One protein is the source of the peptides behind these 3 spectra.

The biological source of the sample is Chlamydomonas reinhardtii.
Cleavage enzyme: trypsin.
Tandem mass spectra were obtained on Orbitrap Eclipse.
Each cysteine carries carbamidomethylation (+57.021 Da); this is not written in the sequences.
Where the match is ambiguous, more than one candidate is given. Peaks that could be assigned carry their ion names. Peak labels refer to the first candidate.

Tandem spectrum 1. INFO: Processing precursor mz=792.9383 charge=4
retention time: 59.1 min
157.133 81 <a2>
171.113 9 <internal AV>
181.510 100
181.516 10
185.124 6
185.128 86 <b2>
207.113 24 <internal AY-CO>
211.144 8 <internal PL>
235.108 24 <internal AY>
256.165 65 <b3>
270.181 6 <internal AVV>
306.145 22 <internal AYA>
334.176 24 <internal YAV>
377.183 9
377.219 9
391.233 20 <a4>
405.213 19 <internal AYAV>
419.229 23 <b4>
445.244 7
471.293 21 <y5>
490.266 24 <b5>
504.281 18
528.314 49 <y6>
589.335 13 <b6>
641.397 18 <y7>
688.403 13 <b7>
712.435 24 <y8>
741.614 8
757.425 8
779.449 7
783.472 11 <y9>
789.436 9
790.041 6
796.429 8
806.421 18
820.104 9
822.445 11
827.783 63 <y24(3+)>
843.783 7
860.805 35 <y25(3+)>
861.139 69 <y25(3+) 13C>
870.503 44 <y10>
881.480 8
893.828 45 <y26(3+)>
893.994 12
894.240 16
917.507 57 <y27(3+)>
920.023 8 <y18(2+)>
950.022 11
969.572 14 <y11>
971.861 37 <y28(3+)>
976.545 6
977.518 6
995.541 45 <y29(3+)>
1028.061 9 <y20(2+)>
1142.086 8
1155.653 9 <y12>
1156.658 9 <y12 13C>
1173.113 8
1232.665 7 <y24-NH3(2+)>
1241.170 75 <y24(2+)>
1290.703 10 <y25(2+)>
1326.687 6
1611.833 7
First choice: ALAYAVVPDTITDKLKANEWVSAALGPLGGK, probability 0.99

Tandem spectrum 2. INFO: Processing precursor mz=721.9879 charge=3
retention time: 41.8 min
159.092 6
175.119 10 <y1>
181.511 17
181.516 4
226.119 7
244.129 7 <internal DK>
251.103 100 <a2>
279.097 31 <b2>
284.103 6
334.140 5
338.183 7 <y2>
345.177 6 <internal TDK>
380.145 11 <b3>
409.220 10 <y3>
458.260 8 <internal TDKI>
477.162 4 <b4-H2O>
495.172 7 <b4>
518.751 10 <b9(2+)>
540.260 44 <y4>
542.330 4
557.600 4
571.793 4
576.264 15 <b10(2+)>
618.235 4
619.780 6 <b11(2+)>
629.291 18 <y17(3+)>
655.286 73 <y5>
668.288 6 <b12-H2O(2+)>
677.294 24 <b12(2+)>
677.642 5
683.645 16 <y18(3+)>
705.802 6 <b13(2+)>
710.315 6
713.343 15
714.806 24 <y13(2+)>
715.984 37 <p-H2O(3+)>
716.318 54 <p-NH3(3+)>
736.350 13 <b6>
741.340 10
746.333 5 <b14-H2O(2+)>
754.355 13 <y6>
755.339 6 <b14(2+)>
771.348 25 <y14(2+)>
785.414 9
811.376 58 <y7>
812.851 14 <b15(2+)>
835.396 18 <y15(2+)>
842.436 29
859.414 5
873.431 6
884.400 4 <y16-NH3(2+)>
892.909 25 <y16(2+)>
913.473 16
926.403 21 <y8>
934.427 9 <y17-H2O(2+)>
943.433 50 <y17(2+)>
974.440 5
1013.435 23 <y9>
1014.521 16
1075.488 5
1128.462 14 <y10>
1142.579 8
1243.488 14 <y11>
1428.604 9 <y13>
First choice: DYTDKIGKDDSDGVDMAYR, probability 0.99

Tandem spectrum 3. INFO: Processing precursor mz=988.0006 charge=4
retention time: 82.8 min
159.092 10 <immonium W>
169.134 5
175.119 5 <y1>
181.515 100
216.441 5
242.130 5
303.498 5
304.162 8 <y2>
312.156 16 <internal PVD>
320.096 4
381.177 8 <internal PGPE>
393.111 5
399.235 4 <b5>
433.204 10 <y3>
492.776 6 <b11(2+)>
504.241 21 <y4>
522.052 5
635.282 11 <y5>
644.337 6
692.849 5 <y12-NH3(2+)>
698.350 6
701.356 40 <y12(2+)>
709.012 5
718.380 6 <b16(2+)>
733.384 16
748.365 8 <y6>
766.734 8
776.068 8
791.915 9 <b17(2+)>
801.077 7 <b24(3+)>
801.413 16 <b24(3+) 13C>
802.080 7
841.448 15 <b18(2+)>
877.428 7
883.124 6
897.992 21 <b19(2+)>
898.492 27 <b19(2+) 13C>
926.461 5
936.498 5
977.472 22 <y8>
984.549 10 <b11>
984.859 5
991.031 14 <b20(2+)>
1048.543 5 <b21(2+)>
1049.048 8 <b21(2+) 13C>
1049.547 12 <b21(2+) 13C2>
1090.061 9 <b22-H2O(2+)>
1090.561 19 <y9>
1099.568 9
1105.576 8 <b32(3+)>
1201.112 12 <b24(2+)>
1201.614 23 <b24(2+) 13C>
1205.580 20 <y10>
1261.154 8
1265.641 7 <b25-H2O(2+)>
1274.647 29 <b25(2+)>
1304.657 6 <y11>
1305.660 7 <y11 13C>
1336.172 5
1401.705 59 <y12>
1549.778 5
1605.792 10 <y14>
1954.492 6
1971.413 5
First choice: KAAAGATDGKIPGPEAFVLWDTFGFPVDLTQLMAEER, probability 0.99

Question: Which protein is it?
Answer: Alanine--tRNA ligase (CHLRE_02g143200v5, A0A2K3E3Y9).

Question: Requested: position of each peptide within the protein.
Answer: DYTDKIGKDDSDGVDMAYR (494-512), KAAAGATDGKIPGPEAFVLWDTFGFPVDLTQLMAEER (611-647), ALAYAVVPDTITDKLKANEWVSAALGPLGGK (1101-1131).

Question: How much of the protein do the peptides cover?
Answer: 87 of 1164 residues covered (7%).